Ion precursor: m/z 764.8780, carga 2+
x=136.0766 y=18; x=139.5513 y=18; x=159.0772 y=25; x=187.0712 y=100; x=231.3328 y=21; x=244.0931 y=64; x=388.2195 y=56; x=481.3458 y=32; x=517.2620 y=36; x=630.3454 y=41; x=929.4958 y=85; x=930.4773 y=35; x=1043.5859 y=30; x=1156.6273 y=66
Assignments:
- y4, 388.2195
- y5 +E, 517.2620
- y6 +I, 630.3454
- y9 +DLA, 929.4958
- y12 +GGL, 1156.6273
- b2 +DA, 187.0712
- b3 +G, 244.0931
- a2, 159.0772
Peptide call: DAGEGGLDLAIEGPSK
How sure: 90%
Could also be: none
PTMs: none; Formula: C64H105N17O26; Calculated mass: 1527.7417 Da; Bond coverage: 7 of 15; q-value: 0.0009; Neutral mass: 1527.741 Da

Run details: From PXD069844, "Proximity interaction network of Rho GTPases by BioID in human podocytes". Taxonomy: Homo sapiens. Sample conditions: material: immortalized podocytes, streptavidin pulldown. The protease here was trypsin. Data acquired on Orbitrap Fusion.